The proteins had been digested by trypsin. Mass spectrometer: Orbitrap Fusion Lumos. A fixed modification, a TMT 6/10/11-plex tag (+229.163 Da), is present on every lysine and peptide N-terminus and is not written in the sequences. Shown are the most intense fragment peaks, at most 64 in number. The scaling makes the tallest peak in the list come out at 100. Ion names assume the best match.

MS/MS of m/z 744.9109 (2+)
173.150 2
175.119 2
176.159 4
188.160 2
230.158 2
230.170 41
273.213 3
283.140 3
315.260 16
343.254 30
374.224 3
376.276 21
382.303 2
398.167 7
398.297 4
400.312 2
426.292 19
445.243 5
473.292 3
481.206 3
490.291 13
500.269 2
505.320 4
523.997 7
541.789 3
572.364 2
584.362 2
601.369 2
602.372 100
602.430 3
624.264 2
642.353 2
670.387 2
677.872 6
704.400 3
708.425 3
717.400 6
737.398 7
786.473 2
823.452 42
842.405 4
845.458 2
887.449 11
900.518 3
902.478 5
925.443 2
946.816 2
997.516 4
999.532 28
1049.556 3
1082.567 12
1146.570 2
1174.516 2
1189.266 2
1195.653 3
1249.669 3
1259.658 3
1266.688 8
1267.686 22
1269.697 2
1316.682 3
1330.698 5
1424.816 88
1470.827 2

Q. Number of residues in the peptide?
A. Peptide length = 9 residues.

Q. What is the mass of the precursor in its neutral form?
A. 1487.807 Da, found by subtracting 1.00728 from the m/z and multiplying the difference by 2.

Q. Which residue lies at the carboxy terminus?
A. K = lysine.

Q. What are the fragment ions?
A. 376.276 y1 +K, 505.320 y2 +E, 602.372 y3 +P, 717.400 y4 +D, 845.458 y5 +Q, 902.478 y6 +G, 999.532 y7 +P, 500.269 y7^2, 1146.570 y8 +M[+15.9949], 343.254 b1 +L, 490.291 b2 +M[+15.9949], 887.449 b6, 584.362 y3-H2O, 1082.567 y8-CH4SO, 426.292 b2-CH4SO, 708.425 b5-CH4SO, 823.452 b6-CH4SO, 315.260 a1, 283.140 internal PGQ, 398.167 internal PGQD, 624.264 internal PGQDPE, 230.170 cleaved tag

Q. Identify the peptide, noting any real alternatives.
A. LM[+15.9949]PGQDPEK
Conf.: 99%

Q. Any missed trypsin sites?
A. No.